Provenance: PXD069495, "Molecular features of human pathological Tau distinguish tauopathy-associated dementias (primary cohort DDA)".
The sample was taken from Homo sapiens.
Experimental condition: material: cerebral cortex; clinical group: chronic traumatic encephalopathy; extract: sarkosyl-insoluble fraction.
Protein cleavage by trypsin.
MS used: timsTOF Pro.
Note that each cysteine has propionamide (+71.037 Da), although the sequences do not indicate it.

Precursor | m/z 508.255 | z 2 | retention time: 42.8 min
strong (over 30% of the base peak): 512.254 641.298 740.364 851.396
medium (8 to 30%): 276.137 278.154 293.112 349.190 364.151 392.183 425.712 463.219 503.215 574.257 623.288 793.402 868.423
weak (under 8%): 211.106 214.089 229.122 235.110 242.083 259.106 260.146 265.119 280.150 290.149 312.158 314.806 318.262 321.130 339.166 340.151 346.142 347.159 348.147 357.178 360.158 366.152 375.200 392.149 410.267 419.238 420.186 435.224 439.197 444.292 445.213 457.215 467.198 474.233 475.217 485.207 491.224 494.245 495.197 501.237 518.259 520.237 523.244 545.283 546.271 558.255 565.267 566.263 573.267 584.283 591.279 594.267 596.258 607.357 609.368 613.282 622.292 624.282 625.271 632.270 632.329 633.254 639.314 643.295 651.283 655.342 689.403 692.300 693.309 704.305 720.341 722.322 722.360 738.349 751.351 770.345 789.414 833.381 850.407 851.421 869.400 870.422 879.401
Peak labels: y6 = 740.364, y5 = 641.298, y4 = 512.254, y7-NH3 = 851.396, y7 = 868.423, y3 = 349.190, int(VEY) = 392.183, y5-H2O = 623.288, y2 = 278.154, int(VEYA) = 463.219, b2 = 276.137, y7-H2O^2 = 425.712, int(EYA) = 364.151, int(EY) = 293.112, int(EY-CO) = 265.119, int(QVE) = 357.178, y7-H2O = 850.407, int(EYA-H2O) = 346.142, b2-NH3 = 259.106, int(QVEY) = 520.237, int(YA) = 235.110, int(QVE-H2O) = 339.166, b3 = 375.200, y6-H2O = 722.360, b6 = 738.349, y4-H2O = 494.245, y2-H2O = 260.146, b6-H2O = 720.341, b7 = 869.400
Call: FQVEYAMK, confident
Chemical formula: C47H70N10O13S
Theoretical neutral mass: 1014.4845 Da
Explained intensity: 67%
Backbone bonds with an ion: 7 of 7
Cleavage: one end was not made by the enzyme
Order not fixed by the main ion series: none